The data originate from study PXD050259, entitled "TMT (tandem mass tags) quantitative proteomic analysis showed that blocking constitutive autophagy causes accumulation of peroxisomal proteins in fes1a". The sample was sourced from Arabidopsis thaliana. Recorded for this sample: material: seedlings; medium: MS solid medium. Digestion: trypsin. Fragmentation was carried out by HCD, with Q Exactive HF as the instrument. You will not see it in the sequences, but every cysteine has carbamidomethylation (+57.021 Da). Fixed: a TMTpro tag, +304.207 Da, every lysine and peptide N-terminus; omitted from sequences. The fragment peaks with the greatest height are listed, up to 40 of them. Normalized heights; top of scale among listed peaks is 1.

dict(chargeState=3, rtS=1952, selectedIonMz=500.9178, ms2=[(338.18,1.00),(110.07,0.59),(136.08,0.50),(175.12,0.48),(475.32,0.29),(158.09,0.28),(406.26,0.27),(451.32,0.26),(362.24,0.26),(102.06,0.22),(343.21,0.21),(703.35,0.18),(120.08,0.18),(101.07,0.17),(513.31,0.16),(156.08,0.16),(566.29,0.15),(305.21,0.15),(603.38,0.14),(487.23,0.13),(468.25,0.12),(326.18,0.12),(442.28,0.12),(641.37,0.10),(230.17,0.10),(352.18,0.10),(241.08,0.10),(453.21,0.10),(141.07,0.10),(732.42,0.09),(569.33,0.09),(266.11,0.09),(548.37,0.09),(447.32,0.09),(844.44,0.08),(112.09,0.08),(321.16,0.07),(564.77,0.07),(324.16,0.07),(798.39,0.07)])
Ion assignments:
338.18 y2
110.07 H immonium
136.08 Y immonium
175.12 y1
158.09 y1-NH3
406.26 b1
703.35 y5
566.29 y4
305.21 cleaved tag
352.18 y5²⁺
453.21 y3
569.33 b2
112.09 R-NH3 immonium
321.16 y2-NH3
798.39 b4
Best hit: TYNN(+0.98)HLDYR
Match confidence: medium
Alternative assignments: TYN(+0.98)NHLDYR - very low
The doubt is over which residue is modified.
Measured neutral mass: 1499.732 Da